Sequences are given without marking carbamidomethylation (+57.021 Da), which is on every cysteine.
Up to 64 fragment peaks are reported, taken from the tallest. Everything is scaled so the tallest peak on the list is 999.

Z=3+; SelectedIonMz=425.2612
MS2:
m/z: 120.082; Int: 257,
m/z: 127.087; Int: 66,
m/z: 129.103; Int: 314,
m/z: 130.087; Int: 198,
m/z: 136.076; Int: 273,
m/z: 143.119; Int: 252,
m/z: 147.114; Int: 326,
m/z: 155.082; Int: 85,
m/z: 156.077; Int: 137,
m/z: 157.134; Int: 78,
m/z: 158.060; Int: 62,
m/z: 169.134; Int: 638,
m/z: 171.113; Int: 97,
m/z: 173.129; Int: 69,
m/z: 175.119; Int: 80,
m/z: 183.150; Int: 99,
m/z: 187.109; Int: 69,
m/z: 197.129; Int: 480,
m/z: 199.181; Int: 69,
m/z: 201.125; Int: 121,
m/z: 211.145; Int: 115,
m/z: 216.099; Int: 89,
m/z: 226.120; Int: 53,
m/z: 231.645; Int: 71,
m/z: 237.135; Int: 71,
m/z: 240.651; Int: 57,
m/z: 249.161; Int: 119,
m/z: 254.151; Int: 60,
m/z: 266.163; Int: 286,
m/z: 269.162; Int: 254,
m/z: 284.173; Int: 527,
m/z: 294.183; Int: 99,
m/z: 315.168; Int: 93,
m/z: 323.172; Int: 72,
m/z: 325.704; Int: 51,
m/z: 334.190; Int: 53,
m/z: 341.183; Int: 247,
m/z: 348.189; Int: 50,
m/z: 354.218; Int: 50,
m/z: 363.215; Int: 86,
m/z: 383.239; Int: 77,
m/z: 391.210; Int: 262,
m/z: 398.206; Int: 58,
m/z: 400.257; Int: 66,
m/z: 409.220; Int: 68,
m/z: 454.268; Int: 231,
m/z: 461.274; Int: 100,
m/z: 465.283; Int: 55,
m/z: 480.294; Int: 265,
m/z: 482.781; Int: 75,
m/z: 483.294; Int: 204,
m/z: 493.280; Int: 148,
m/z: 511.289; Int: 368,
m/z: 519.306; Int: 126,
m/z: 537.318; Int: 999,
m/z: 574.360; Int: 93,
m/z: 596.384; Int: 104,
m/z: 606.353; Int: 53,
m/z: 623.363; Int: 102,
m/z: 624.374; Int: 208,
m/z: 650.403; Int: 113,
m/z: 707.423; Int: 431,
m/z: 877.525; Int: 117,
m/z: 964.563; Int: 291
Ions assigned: {"internal GP-CO": 127.087, "y_1-H2O": 129.103, "y_1-NH3": 130.087, "internal GI-CO": 143.119, "y_1": 147.114, "internal GP": 155.082, "internal PV-CO": 169.134, "internal GI": 171.113, "a_2": 183.150, "internal VS": 187.109, "internal PV": 197.129, "b_2": 211.145, "internal VH": 237.135, "y_4 2+": 240.651, "internal GPV": 254.151, "y_2-H2O": 266.163, "y_5 2+": 269.162, "y_2": 284.173, "internal SGIG": 315.168, "y_6 2+": 325.704, "internal PVH": 334.190, "internal PVSG": 341.183, "y_7 2+": 354.218, "y_3": 383.239, "internal GPVH": 391.210, "b_5": 454.268, "y_4": 480.294, "y_10 2+": 482.781, "internal PVSGIG": 511.289, "y_5": 537.318, "b_7": 624.374, "y_6": 650.403, "y_7": 707.423, "y_9": 877.525, "y_10": 964.563}
Top hit: IPVSGIGIGPVHK, probability 0.99
Calculated monoisotopic mass: 1272.7554 Da
Mass error: +5.0 ppm
Intensity explained: 73%
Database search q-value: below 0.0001
Order taken from the database: I1-P2

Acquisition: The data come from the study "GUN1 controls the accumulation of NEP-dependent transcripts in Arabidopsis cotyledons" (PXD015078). This one is from Arabidopsis thaliana. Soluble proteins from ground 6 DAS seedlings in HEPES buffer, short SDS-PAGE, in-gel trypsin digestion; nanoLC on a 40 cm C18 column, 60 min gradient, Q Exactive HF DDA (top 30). Recorded for this sample: strain: Col-0; genotype: wild type; material: seedlings (cotyledons); treatment: none (no lincomycin); time: 6 days after sowing; extract: soluble protein fraction. Digestion: trypsin.